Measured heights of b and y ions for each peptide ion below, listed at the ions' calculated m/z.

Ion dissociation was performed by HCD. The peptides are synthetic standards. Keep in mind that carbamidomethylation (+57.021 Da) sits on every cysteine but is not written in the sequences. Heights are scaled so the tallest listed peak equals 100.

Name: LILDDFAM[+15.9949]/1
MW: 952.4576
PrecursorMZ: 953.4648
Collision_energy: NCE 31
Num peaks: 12
166.053 58 y(1)+
227.175 84 b(2)+
237.090 100 y(2)+
340.259 10 b(3)+
384.159 35 y(3)+
455.286 13 b(4)+
499.186 8 y(4)+
570.313 20 b(5)+
614.213 5 y(5)+
717.382 6 b(6)+
727.297 12 y(6)+
788.419 3 b(7)+

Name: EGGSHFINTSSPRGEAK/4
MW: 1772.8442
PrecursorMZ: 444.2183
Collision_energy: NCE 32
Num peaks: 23
147.113 48 y(1)+
218.150 92 y(2)+
280.661 2 y(5)++
329.188 50 y(6)++
372.704 53 y(7)++
404.214 8 y(4)+
416.220 93 y(8)++
436.230 2 y(12)+++
466.743 100 y(9)++
468.184 5 b(5)+
481.916 13 y(13)+++
523.765 58 y(10)++
529.934 8 y(15)+++
548.941 22 y(16)+++
580.307 15 y(11)++
653.841 12 y(12)++
657.368 45 y(6)+
685.826 3 b(13)++
714.337 8 b(14)++
744.400 47 y(7)+
831.432 63 y(8)+
932.480 13 y(9)+
1046.522 5 y(10)+

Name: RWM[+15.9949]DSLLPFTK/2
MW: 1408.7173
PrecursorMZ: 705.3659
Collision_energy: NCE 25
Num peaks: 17
147.113 13 y(1)+
248.160 30 y(2)+
395.229 2 y(3)+
459.729 4 b(7)++
492.282 94 y(4)+
508.255 8 b(8)++
581.789 2 b(9)++
605.250 23 b(4)+
605.366 6 y(5)+
632.313 5 b(10)++
692.282 2 b(5)+
805.366 12 b(6)+
805.482 20 y(7)+
918.450 100 b(7)+
1162.571 18 b(9)+
1253.623 2 y(10)+
1263.619 11 b(10)+

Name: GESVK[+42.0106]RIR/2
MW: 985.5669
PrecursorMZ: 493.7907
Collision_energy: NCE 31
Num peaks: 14
175.119 40 y(1)+
187.071 30 b(2)+
274.103 13 b(3)+
288.203 10 y(2)+
307.708 2 y(4)++
357.243 4 y(5)++
400.759 100 y(6)++
444.304 2 y(3)+
465.280 2 y(7)++
614.410 4 y(4)+
699.378 16 b(6)+
713.478 2 y(5)+
800.510 5 y(6)+
812.462 17 b(7)+